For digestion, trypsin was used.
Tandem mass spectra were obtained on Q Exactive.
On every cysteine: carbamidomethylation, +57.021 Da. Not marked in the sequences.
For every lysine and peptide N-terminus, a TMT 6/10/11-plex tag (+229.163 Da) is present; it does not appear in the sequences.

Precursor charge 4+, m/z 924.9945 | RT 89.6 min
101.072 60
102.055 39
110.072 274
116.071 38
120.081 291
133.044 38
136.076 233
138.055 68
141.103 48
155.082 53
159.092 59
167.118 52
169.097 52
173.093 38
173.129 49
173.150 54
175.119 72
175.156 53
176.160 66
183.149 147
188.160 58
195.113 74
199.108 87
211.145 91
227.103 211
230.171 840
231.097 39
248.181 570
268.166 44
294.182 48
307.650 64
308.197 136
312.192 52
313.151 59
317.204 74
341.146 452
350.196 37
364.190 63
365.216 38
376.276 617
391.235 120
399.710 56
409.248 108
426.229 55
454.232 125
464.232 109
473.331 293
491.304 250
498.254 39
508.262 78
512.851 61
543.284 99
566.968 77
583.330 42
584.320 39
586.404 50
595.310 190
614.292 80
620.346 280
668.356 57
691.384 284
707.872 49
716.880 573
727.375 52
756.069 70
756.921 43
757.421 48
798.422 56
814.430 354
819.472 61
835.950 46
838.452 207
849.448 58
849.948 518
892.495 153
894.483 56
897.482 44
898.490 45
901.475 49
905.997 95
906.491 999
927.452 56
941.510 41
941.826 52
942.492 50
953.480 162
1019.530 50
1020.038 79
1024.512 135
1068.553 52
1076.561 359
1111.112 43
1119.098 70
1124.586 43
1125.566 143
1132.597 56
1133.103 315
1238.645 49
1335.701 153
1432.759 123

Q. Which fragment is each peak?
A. 376.276 is y1, 491.304 is y2, 620.346 is y3, 691.384 is y4, 838.452 is y5, 953.480 is y6, 1024.512 is y7, 1125.566 is y8, 1238.645 is y9, 1335.701 is y10, 668.356 is y10++, 1432.759 is y11, 716.880 is y11++, 317.204 is b1, 614.292 is b3, 307.650 is b3++, 727.375 is b4, 364.190 is b4++, 399.710 is b5++, 927.452 is b6, 464.232 is b6++, 756.921 is b9++, 814.430 is b10++, 543.284 is b10+++, 849.948 is b11++, 566.968 is b11+++, 906.491 is b12++, 1019.530 is b14++, 1076.561 is b15++, 1133.103 is b16++, 707.872 is y11-H2O++, 897.482 is b12-H2O++, 1124.586 is b16-NH3++, 155.082 is internal-TA-H2O, 167.118 is internal-PP-CO, 173.093 is internal-TA, 183.149 is internal-IP-CO, 195.113 is internal-PP, 199.108 is internal-PE-CO, 211.145 is internal-IP, 227.103 is internal-PE, 294.182 is internal-PLT-H2O, 308.197 is internal-LPP, 312.192 is internal-PLT, 341.146 is internal-PEN, 409.248 is internal-PPLT, 454.232 is internal-IPEN, 498.254 is internal-PLTAD, 595.310 is internal-PPLTAD, 102.055 is immonium E, 110.072 is immonium H, 120.081 is immonium F, 133.044 is immonium C(cam), 230.171 is cleaved tag, 757.421 is b9++ M+1, 1020.038 is b14++ M+1

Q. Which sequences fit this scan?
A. SHCIAEVEKDAIPENLPPLTADFAEDK
P(correct): 0.99